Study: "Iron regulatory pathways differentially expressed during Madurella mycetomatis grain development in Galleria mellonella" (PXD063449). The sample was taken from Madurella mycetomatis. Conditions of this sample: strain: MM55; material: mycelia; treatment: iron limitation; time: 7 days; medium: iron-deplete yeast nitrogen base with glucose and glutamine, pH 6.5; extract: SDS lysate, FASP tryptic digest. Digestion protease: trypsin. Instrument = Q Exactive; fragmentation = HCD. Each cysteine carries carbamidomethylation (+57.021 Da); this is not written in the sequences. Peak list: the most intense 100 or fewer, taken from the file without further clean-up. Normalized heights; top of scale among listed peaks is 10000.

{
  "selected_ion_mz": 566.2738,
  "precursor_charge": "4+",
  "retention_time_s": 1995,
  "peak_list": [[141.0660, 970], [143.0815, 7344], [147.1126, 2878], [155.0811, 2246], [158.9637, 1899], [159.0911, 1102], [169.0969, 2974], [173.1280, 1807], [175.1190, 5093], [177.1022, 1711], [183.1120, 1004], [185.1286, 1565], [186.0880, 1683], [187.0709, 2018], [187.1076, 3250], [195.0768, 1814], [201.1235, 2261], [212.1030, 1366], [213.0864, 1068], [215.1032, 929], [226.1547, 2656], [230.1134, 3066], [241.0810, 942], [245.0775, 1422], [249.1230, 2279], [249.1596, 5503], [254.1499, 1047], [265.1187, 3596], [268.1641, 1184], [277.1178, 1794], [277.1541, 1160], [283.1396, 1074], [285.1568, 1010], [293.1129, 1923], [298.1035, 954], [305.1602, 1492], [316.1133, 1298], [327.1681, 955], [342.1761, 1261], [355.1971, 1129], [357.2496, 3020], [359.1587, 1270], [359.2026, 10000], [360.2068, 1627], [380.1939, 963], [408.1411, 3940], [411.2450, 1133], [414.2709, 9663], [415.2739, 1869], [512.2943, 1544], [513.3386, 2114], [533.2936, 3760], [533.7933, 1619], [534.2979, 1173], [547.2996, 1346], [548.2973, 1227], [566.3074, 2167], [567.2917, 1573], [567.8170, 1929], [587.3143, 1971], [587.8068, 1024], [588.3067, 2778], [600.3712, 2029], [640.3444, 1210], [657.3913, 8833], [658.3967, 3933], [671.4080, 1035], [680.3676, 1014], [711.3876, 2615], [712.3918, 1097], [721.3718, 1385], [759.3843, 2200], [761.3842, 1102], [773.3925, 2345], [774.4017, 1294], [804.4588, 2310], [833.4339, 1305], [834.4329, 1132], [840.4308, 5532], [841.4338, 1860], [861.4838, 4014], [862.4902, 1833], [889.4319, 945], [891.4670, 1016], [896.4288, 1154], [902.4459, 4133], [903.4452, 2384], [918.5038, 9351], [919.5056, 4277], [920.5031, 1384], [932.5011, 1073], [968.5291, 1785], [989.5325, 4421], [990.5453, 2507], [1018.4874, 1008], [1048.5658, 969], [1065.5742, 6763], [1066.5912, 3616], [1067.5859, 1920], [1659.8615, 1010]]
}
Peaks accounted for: 175.1190 (y1 +R), 411.2450 (y3 +VH), 512.2943 (y4 +T), 640.3444 (y5 +Q), 711.3876 (y6 +A), 840.4308 (y7 +E), 968.5291 (y8 +K), 1065.5742 (y9 +P), 533.2936 (y9^2+), 293.1129 (b2 +YE), 408.1411 (b3 +D), 1048.5658 (y9-17), 265.1187 (a2), 533.7933 (y9^2+ M+1), 534.2979 (y9^2+ M+2), 712.3918 (y6 M+1), 841.4338 (y7 M+1)
Plausible peptides:
1. YEDVFEEGEVPKEAQTVHR, probability 0.99
PTMs: none; Calculated monoisotopic mass: 2261.0600 Da; Precursor error: +2.7 ppm; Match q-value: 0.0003; Protein match: Pyruvate carboxylase (MMYC01_202948, A0A175WCZ7); Location: 10-28; Protein's organism: Madurella mycetomatis